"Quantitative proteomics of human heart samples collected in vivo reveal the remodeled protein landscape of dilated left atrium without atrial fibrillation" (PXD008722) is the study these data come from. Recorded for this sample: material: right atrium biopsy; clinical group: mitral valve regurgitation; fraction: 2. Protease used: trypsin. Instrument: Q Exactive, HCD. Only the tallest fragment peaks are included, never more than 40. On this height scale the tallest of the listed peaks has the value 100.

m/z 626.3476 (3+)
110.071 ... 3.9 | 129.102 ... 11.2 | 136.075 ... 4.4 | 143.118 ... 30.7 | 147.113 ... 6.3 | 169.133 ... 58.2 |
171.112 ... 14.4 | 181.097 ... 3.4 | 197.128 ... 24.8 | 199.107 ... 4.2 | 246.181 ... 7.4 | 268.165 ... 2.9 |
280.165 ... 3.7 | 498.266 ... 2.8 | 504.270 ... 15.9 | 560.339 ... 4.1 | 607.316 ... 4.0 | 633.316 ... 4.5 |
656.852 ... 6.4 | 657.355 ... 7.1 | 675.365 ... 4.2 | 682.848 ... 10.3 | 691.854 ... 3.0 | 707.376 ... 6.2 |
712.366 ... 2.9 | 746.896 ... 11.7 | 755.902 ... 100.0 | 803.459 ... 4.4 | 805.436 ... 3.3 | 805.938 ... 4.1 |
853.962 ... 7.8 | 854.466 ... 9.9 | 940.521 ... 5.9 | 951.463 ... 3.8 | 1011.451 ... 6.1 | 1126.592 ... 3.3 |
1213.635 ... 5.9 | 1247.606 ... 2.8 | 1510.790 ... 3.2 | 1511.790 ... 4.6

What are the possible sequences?
AVPVPTVSWHKDGKEVK
Estimated confidence: near certain

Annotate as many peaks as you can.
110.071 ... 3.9 Imm-H | 129.102 ... 11.2 y1-H2O | 136.075 ... 4.4 n/a | 143.118 ... 30.7 a2 | 147.113 ... 6.3 y1 | 169.133 ... 58.2 int(VP-CO) |
171.112 ... 14.4 b2 | 181.097 ... 3.4 int(PT-H2O) | 197.128 ... 24.8 int(VP) | 199.107 ... 4.2 int(PT) | 246.181 ... 7.4 y2 | 268.165 ... 2.9 b3 |
280.165 ... 3.7 n/a | 498.266 ... 2.8 n/a | 504.270 ... 15.9 n/a | 560.339 ... 4.1 y5 | 607.316 ... 4.0 y10++ | 633.316 ... 4.5 n/a |
656.852 ... 6.4 y11++ | 657.355 ... 7.1 y6-H2O | 675.365 ... 4.2 y6 | 682.848 ... 10.3 n/a | 691.854 ... 3.0 n/a | 707.376 ... 6.2 y12++ |
712.366 ... 2.9 n/a | 746.896 ... 11.7 y13-H2O++ | 755.902 ... 100.0 y13++ | 803.459 ... 4.4 y7 | 805.436 ... 3.3 y14++ | 805.938 ... 4.1 y14++ isotope |
853.962 ... 7.8 y15++ | 854.466 ... 9.9 y15++ isotope | 940.521 ... 5.9 y8 | 951.463 ... 3.8 n/a | 1011.451 ... 6.1 n/a | 1126.592 ... 3.3 y9 |
1213.635 ... 5.9 y10 | 1247.606 ... 2.8 n/a | 1510.790 ... 3.2 y13 | 1511.790 ... 4.6 y13 isotope

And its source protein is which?
Titin (TTN, Q8WZ42), residues 15339 to 15355.